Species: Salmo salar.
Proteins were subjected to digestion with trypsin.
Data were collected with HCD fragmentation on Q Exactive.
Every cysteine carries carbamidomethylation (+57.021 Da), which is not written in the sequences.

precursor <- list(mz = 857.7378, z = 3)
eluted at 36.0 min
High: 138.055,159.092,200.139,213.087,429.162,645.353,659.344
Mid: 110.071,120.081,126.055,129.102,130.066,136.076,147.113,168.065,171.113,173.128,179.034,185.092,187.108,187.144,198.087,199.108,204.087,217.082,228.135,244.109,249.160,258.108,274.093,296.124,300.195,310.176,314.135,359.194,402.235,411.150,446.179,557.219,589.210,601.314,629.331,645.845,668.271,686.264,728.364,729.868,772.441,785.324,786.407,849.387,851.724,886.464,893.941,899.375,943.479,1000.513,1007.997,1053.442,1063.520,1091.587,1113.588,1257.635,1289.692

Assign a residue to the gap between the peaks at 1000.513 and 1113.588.
The gap equals 113.075 and corresponds to leucine or isoleucine (L/I), which has a residue mass of 113.084.

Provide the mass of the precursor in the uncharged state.
Neutral mass: 2570.192 Da; formula: (m/z − 1.00728) × 3.

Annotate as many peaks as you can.
147.113: y1+ +K, 359.194: y3+ +PD, 659.344: y6+ +GSR, 772.441: y7+ +L, 886.464: y8+ +N, 1000.513: y9+ +N, 1113.588: y10+ +L, 1257.635: y12+ +GS, 629.331: y12++, 786.407: y15++ +AGW, 893.941: y17++ +NT, 943.479: y18++ +V, 1007.997: y19++ +E, 213.087: b2+ +PD, 314.135: b3+ +T, 429.162: b4+ +D, 557.219: b5+ +Q, 686.264: b6+ +E, 785.324: b7+ +V, 899.375: b8+ +N, 129.102: y1-H2O+, 1063.520: y20-NH3++, 296.124: b3-H2O+, 411.150: b4-H2O+, 1053.442: b10-H2O+, 185.092: a2+, 851.724: precursor-H2O+++, 171.113: int(LG), 200.139: int(LN-CO), 217.082: int(DT), 228.135: int(LN), 244.109: int(GW), 258.108: int(QE), 159.092: immonium W

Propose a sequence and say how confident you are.
  PDTDQEVNTAGWGSLNNLGSRPDK (99%)

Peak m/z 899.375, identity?
m/z 899.375 is labelled b8+, which refers to the first 8 residues (PDTDQEVN), charge 1+.

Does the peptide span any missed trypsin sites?
Zero missed sites.